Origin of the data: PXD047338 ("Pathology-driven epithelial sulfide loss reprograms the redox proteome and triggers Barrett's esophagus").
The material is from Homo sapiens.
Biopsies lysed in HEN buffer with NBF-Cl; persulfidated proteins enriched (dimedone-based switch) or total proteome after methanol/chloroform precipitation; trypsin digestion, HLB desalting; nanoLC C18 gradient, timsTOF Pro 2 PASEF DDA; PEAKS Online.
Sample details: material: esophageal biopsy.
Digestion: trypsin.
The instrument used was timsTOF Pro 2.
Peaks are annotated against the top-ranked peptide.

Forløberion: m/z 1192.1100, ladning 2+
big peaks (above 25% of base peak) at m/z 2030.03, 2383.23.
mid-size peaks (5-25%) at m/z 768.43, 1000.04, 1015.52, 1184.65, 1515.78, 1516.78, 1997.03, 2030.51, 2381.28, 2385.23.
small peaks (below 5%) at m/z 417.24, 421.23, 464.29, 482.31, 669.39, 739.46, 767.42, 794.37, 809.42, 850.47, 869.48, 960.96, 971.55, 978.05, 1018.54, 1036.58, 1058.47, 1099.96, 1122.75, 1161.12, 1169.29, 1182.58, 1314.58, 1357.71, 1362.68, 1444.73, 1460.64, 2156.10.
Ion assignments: 417.24 y3, 1515.78 y13, 1997.03 y18, 767.42 b8, 850.47 b9-H2O, 2383.23 parent, 1516.78 y13 M+1
Match: ETGVPGLLTPLPDLDGVYELER [tentative, 60%]
Observed mass: 2382.205 Da